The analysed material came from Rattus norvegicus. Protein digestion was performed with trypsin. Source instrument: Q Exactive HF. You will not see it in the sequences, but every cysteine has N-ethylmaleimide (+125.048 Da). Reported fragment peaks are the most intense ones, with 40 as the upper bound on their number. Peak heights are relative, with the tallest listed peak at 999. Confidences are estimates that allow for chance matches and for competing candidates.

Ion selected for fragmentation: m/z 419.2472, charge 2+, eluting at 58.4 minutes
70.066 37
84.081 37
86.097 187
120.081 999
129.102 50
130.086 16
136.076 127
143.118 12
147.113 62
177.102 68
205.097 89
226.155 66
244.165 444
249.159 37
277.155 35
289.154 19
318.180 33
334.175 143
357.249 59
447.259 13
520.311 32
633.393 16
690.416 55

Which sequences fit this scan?
FGLYLPK (99%)

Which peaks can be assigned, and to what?
- 147.113: y1
- 244.165: y2
- 357.249: y3
- 520.311: y4
- 633.393: y5
- 690.416: y6
- 205.097: b2
- 318.180: b3
- 129.102: y1-H2O
- 130.086: y1-NH3
- 226.155: y2-H2O
- 177.102: a2
- 249.159: int(LY-CO)
- 277.155: int(LY)
- 334.175: int(GLY)
- 447.259: int(GLYL)
- 70.066: imm. P
- 84.081: imm. K-NH3
- 86.097: imm. L/I
- 120.081: imm. F
- 136.076: imm. Y

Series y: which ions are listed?
y1, y2, y3, y4, y5 and y6.